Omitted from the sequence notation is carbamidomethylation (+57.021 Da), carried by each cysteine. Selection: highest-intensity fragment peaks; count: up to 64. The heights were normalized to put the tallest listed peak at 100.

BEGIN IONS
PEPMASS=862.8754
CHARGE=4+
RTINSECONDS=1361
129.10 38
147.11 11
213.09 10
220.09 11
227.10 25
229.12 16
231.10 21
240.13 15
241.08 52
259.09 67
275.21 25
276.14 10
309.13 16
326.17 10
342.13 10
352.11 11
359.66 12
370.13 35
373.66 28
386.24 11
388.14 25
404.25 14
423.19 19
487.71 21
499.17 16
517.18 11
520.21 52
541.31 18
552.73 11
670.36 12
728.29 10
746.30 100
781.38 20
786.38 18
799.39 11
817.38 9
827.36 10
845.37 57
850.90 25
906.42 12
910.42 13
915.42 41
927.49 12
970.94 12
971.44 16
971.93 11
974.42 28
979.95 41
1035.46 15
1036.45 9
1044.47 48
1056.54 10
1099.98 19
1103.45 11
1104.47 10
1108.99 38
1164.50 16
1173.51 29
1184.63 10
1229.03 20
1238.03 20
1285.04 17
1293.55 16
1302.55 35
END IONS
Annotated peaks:
147.11 → y(1) +K
275.21 → y(2) +K
404.25 → y(3) +E
541.31 → y(4) +H
670.36 → y(5) +E
799.39 → y(6) +E
927.49 → y(7) +K
1056.54 → y(8) +E
1184.63 → y(9) +K
786.38 → y(12)²⁺ +EEE
850.90 → y(13)²⁺ +E
915.42 → y(14)²⁺ +E
979.95 → y(15)²⁺ +E
1044.47 → y(16)²⁺ +E
1108.99 → y(17)²⁺ +E
1173.51 → y(18)²⁺ +E
1238.03 → y(19)²⁺ +E
1302.55 → y(20)²⁺ +E
276.14 → b(2) +M[Oxidation]K
520.21 → b(4) +DE
309.13 → b(5)²⁺ +P
746.30 → b(6) +E
373.66 → b(6)²⁺
845.37 → b(7) +V
423.19 → b(7)²⁺
974.42 → b(8) +E
487.71 → b(8)²⁺
1103.45 → b(9) +E
129.10 → y(1)-H2O
386.24 → y(3)-H2O
781.38 → y(6)-H2O
906.42 → y(14)-H2O²⁺
970.94 → y(15)-H2O²⁺
1035.46 → y(16)-H2O²⁺
1099.98 → y(17)-H2O²⁺
1164.50 → y(18)-H2O²⁺
1229.03 → y(19)-H2O²⁺
1293.55 → y(20)-H2O²⁺
728.29 → b(6)-H2O
827.36 → b(7)-H2O
910.42 → b(8)-CH4SO
817.38 → a(7)
227.10 → internal-EP
229.12 → internal-EV
231.10 → internal-EE-CO
241.08 → internal-EE-H2O
259.09 → internal-EE
326.17 → internal-PEV
342.13 → internal-DEP
370.13 → internal-EEE-H2O
388.14 → internal-EEE
517.18 → internal-EEEE
971.44 → y(15)-H2O²⁺ M+1
Peptide call: M[Oxidation]KDEPEVEEEEEEEEEEEKEKEEHEKK
Reliability: 99%
Other contenders: none
Modified residues: oxidation on M1; Chemical formula: C140H218N34O65S; Error: +6.0 ppm; Bonds covered: 22 of 26; Source protein: Kanadaptin (SLC4A1AP, Q9BWU0); Protein positions: 587-613

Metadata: Taxonomy: Homo sapiens. Conditions of this sample: clinical group: histologically normal; time: fetal; material: heart; extract: basic reversed-phase peptide fractionation; method: basic reversed-phase fractionation, LTQ Orbitrap Elite; fraction: 20. Proteolysis: trypsin. The fragmentation method was HCD.